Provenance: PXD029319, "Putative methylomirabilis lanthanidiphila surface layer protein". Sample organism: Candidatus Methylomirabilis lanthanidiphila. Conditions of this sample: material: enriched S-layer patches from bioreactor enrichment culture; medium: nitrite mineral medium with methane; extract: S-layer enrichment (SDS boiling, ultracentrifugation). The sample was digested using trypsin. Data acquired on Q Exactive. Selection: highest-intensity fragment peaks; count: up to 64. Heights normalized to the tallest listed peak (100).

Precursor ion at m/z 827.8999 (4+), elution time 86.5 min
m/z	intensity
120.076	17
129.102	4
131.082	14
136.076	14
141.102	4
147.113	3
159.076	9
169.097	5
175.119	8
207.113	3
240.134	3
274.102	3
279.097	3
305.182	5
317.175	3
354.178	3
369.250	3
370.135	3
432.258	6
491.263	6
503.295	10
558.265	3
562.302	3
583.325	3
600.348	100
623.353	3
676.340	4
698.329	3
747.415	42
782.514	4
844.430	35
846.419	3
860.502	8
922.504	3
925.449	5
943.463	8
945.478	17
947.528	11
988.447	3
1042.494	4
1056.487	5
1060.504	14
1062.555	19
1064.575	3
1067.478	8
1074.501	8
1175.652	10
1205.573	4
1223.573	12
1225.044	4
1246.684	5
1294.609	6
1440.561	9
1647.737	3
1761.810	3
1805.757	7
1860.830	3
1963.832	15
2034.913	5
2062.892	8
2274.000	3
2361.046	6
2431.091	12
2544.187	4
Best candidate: SADGGVSATTTANPGDPLQANVAIDSLFPAASVR plus a calcium ion in place of two protons (+37.947 Da), site not determined
P(correct): 40%
Neutral mass: 3307.570 Da
Fragment ions:
120.076	17	none
129.102	4	none
131.082	14	a2
136.076	14	none
141.102	4	int(PA-CO)
147.113	3	none
159.076	9	b2
169.097	5	int(PA)
175.119	8	y1
207.113	3	none
240.134	3	int(PAA)
274.102	3	b3
279.097	3	none
305.182	5	none
317.175	3	none
354.178	3	none
369.250	3	none
370.135	3	b5-H2O
432.258	6	y4
491.263	6	none
503.295	10	y5
558.265	3	none
562.302	3	none
583.325	3	y6-NH3
600.348	100	y6
623.353	3	int(PLQANV)
676.340	4	none
698.329	3	none
747.415	42	y7
782.514	4	none
844.430	35	none
846.419	3	none
860.502	8	y8
922.504	3	none
925.449	5	none
943.463	8	none
945.478	17	none
947.528	11	y9
988.447	3	none
1042.494	4	none
1056.487	5	none
1060.504	14	none
1062.555	19	y10
1064.575	3	none
1067.478	8	none
1074.501	8	none
1175.652	10	y11
1205.573	4	none
1223.573	12	none
1225.044	4	none
1246.684	5	y12
1294.609	6	none
1440.561	9	b16
1647.737	3	none
1761.810	3	none
1805.757	7	none
1860.830	3	none
1963.832	15	b21
2034.913	5	a22
2062.892	8	b22
2274.000	3	none
2361.046	6	none
2431.091	12	b26-H2O
2544.187	4	b27-H2O